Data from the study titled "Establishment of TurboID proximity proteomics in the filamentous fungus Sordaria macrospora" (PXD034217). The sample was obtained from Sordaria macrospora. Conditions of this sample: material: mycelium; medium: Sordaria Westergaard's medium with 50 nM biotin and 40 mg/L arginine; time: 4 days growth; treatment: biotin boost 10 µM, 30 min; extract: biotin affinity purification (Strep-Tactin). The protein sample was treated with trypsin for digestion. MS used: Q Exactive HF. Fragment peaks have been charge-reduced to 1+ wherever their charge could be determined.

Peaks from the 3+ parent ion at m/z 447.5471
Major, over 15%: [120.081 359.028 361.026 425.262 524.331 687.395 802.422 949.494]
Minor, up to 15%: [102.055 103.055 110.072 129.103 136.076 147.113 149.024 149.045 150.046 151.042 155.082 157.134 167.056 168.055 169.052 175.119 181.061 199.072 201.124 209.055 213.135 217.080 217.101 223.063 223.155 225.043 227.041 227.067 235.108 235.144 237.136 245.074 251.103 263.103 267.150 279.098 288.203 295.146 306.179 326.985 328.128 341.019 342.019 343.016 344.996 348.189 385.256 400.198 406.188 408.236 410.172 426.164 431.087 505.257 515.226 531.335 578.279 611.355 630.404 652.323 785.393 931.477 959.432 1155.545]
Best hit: EDFFDYVHIR
Reliability: almost certain
Runners-up: none in contention
Mods: none
Chemical formula: C63H85N15O18
Precursor error: -0.2 ppm
Intensity explained: 67%
Backbone bonds with an ion: 8 of 9
Residues the ladder does not order: E1-D2
Interpreted peaks:
175.12  y1
288.20  y2
425.26  y3
213.14  y3 2+
524.33  y4
687.40  y5
802.42  y6
949.49  y7
245.07  b2
408.24  y3-NH3
785.39  y6-NH3
931.48  y7-H2O
227.07  b2-H2O
102.06  a1
217.08  a2
235.11  int(DF-CO)
237.14  int(VH)
251.10  int(DY-CO)
263.10  int(DF)
267.15  int(FF-CO)
279.10  int(DY)
295.15  int(FF)
400.20  int(YVH)
410.17  int(DFF)
426.16  int(FDY)
515.23  int(DYVH)
110.07  imm(H)
120.08  imm(F)
136.08  imm(Y)